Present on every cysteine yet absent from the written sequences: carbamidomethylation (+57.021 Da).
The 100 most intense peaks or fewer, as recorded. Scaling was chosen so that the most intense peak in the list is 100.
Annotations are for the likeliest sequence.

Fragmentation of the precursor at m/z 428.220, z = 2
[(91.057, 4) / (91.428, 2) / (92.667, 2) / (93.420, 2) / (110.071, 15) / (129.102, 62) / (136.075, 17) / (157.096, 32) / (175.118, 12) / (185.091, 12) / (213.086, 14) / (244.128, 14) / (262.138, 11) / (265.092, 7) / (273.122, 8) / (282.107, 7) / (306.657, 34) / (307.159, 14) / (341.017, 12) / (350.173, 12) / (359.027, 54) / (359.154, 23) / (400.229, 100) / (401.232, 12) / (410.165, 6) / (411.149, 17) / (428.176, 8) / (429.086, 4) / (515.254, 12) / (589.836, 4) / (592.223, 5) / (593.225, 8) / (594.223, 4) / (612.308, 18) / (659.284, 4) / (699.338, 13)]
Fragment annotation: y1 = 175.118 | y3 = 400.229 | y4 = 515.254 | y5 = 612.308 | y5++ = 306.657 | y6 = 699.338 | y6++ = 350.173 | b2 = 157.096 | b3 = 244.128 | a2 = 129.102 | int. SP = 185.091 | int. PD = 213.086 | y5++ M+1 = 307.159 | y3 M+1 = 401.232
Possible peptides: {"GVSPDPQR": 0.99}
Chemical formula: C35H58N12O13
Calculated monoisotopic mass: 854.4246 Da
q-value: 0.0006
Organism: Mycolicibacterium smegmatis

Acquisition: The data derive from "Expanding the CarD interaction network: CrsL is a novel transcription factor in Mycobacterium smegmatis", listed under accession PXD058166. The biological source of the sample is Mycolicibacterium smegmatis. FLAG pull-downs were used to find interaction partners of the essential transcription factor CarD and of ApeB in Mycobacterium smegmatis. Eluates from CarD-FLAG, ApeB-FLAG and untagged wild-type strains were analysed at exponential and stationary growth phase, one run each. Conditions of this sample: material: cells; genotype: ApeB-FLAG; treatment: anhydrotetracycline induction; dose: 10 ng/mL anhydrotetracycline; time: stationary phase (24 h); medium: Middlebrook 7H9 with 0.2% glycerol and 0.05% Tween 80; extract: anti-FLAG immunoprecipitation eluate. Enzyme: trypsin. Data were collected with HCD fragmentation on Orbitrap Fusion Lumos.